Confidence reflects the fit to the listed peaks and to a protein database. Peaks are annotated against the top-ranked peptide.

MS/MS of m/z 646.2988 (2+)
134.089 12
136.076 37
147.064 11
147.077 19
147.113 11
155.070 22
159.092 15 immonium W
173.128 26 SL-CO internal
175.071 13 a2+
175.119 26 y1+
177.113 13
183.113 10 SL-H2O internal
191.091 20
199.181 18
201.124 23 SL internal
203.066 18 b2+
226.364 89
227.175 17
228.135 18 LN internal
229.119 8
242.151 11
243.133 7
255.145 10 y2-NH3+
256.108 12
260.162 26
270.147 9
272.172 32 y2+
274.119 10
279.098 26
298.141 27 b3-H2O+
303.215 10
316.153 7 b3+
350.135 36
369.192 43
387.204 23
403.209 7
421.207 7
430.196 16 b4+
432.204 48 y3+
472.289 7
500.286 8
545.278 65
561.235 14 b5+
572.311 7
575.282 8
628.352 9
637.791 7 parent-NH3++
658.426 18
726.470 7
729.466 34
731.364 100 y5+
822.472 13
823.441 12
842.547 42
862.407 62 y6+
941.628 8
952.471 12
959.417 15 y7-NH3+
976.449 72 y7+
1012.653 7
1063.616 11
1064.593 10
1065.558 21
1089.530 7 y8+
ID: DSLNMWLC(cam)PR
How sure: 99%
Other candidates: none in contention
Elemental formula: C55H86N16O16S2 | Cleavages seen: 7 of 9 | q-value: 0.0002 | Protein match: Nuclear receptor coactivator 4 (NCOA4, Q13772) | Protein's organism: Homo sapiens | Stretches of unproven order: D1-S2, W6-L7

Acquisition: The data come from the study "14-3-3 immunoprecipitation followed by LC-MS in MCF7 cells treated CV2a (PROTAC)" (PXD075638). The sample originates from Homo sapiens. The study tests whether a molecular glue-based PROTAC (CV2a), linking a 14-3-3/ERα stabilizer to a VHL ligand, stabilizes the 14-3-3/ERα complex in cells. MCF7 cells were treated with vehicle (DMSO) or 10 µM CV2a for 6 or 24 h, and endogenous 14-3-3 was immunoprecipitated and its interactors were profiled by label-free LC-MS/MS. Sample details: strain: MCF7; material: cells; extract: pan-14-3-3 immunoprecipitation. The sample was digested using trypsin. MS instrument: Orbitrap Exploris 480 | fragmentation: HCD.